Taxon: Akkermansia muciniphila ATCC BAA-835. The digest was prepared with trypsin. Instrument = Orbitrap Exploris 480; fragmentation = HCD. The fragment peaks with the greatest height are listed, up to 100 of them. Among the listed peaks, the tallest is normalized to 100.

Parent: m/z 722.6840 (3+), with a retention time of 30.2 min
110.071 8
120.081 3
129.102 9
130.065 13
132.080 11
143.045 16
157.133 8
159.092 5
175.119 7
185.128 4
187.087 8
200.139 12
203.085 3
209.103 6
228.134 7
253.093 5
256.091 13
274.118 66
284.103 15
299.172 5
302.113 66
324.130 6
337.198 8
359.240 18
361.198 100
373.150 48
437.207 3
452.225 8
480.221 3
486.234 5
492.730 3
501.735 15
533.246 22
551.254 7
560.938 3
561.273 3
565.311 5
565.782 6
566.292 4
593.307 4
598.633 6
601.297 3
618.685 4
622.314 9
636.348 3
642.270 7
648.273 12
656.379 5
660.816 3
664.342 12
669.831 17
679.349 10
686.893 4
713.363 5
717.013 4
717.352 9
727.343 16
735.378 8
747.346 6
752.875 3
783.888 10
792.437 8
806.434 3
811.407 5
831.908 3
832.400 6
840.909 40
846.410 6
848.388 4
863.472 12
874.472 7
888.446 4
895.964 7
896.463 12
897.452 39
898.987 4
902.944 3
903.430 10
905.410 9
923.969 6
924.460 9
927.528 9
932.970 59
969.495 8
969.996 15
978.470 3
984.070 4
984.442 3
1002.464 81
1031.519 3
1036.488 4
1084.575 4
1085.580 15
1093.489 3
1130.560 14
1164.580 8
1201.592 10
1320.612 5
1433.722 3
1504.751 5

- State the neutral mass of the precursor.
  That works out to 2165.030 Da: (m/z − 1.00728) × 3.

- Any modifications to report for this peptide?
  None.

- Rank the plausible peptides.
  DWALNIDHAKPGTVDGDWR (99%)

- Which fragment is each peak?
  imm. H = 110.071 | int(AL-CO) = 157.133 | imm. W = 159.092 | y_1 = 175.119 | int(AL) = 185.128 | int(AK) = 200.139 | int(HA) = 209.103 | int(LN) = 228.134 | int(DH) = 253.093 | a_2 = 274.118 | b_2-H2O = 284.103 | int(ALN) = 299.172 | b_2 = 302.113 | int(DHA) = 324.130 | int(HAK) = 337.198 | y_2 = 361.198 | b_3 = 373.150 | int(DHAK) = 452.225 | int(NIDH) = 480.221 | b_4 = 486.234 | y_9-H2O²⁺ = 492.730 | y_9²⁺ = 501.735 | y_4 = 533.246 | y_10²⁺ = 565.782 | y_16³⁺ = 598.633 | y_11²⁺ = 601.297 | b_11-H2O²⁺ = 622.314 | y_5 = 648.273 | y_12²⁺ = 669.831 | b_6 = 713.363 | prec-NH3³⁺ = 717.013 | prec-NH3³⁺ isotope = 717.352 | y_13²⁺ = 727.343 | y_6 = 747.346 | y_14²⁺ = 783.888 | y_15-H2O²⁺ = 831.908 | y_15-NH3²⁺ = 832.400 | y_15²⁺ = 840.909 | y_7 = 848.388 | y_16-H2O²⁺ = 888.446 | y_16²⁺ = 897.452 | b_17²⁺ = 903.430 | y_8 = 905.410 | y_17-H2O²⁺ = 923.969 | y_17-NH3²⁺ = 924.460 | y_17²⁺ = 932.970 | y_9 = 1002.464 | b_9 = 1036.488 | y_10 = 1130.560 | b_10 = 1164.580 | y_11 = 1201.592